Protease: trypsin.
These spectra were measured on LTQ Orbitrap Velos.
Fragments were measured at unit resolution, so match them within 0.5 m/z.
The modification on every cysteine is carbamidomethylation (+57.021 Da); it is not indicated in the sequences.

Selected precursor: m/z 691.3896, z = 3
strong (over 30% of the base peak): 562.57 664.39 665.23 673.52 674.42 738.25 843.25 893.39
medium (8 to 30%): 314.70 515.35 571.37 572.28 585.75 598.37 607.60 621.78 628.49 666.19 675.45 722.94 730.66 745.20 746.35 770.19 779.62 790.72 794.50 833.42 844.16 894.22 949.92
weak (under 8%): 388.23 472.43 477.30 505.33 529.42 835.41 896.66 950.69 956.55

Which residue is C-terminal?
Arginine [R].

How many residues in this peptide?
17 residues.

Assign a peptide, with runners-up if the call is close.
(pyro)-QYLPIFSVRDELLQVIR
Confidence: 99%

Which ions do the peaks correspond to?
314.70 -> y5++, 388.23 -> b3+, 515.35 -> y4+, 562.57 -> y14+++ or y9-H2O++, 571.37 -> y9++, 598.37 -> b5+, 628.49 -> y5+, 664.39 -> y11++, 722.94 -> b12++, 738.25 -> y12++, 779.62 -> b13++, 794.50 -> y13++, 843.25 -> y14++, 893.39 -> b15++, 949.92 -> b16++

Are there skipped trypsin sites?
The count is 1, after R9.

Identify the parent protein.
Pre-mRNA-splicing factor ATP-dependent RNA helicase DEAH7 (CUV, F4K2E9), residues 556 to 572 (not unique: other genes encoding it, 5).

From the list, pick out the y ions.
y4, y5, y9, y11, y12, y13 and y14.